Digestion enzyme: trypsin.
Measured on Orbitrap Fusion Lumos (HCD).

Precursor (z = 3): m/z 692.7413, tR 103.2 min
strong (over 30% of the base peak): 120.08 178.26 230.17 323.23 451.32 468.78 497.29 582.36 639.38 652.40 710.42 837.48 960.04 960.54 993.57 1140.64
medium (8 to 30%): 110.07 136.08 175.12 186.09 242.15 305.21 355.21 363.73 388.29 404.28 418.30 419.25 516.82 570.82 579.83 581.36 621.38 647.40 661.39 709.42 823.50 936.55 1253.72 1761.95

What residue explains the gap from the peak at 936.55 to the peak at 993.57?
Here the gap is 57.02, a match for glycine (G) with its residue mass of 57.02.

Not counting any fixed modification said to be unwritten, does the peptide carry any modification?
Modified: yes (a TMTpro tag on the N-terminus and a TMTpro tag on K14).

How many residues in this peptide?
It has 14 residues.

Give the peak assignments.
- imm. F, 120.08
- imm. Y, 136.08
- int GQ, 186.09
- int IAG, 242.15
- tag ion, 305.21
- b1, 418.30
- y1, 451.32
- b2, 581.36
- y2, 582.36
- y3-H2O, 621.38
- y3, 639.38
- b3, 652.40
- b4, 709.42
- y4, 710.42
- y5, 823.50
- b5, 837.48
- b6, 936.55
- b7, 993.57
- b8, 1140.64
- b9, 1253.72

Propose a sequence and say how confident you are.
#1 (tmtpro)-LYAGQVGFLIAGMK(tmtpro) | 90%

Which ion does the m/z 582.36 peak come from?
What appears at m/z 582.36 is y2, namely the last 2 residues (MK), charge 1+.

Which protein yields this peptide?
Translation factor Guf1, mitochondrial (Guf1, Q8C3X4), residues 295 to 308.